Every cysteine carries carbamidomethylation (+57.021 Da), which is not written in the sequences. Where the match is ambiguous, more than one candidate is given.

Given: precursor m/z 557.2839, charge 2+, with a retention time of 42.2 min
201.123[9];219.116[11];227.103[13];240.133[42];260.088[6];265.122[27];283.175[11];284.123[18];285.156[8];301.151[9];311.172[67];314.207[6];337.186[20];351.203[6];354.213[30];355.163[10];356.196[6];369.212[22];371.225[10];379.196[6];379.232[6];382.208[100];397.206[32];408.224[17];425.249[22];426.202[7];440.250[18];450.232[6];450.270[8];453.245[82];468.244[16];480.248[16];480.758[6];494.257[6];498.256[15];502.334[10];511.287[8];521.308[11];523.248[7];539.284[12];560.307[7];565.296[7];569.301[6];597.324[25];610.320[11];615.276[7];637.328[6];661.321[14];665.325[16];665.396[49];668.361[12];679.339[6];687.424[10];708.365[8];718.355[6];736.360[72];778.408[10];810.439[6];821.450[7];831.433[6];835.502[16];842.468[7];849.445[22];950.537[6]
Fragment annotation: 382.208 = b_5, 453.245 = b_6, 736.360 = b_9, 311.172 = b_4, 240.133 = b_3, 397.206 = int(PEGL), 354.213 = a_5, 265.122 = y_2, 597.324 = y_6-CH4SO, 849.445 = b_10, 425.249 = a_6, 284.123 = int(PEG), 661.321 = y_6, 227.103 = int(PE), 668.361 = y_7-CH4SO, 283.175 = a_4, 371.225 = y_4-CH4SO, 355.163 = int(APEG), 201.123 = y_2-CH4SO, 708.365 = a_9, 285.156 = int(AAAA), 821.450 = a_10, 718.355 = b_9-H2O, 831.433 = b_10-H2O, 810.439 = y_9-CH4SO, 314.207 = y_3-CH4SO, 679.339 = b_8
Best candidate: APAAAAPEGLM(ox)V, secure, 99%
Precursor mass error: -0.3 ppm | Backbone bonds with an ion: 7 of 11 | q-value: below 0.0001 | Measured neutral mass: 1112.553 Da | Residues the ladder does not order: A1-A3, P7-E8, M11-V12

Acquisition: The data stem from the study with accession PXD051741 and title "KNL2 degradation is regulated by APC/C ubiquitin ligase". The sample analysed here came from Arabidopsis thaliana. The study asks how the kinetochore protein KNL2 is degraded in Arabidopsis and tests the role of the APC/C ubiquitin ligase. Tagged KNL2 was affinity-purified from Arabidopsis suspension cells, and the co-purified proteins were identified by gel-based LC-MS/MS to find interaction partners, including ubiquitin-pathway proteins. Experimental condition: extract: IgG bead affinity purification, in-gel tryptic digest. The digestion used trypsin. Instrument used: maXis.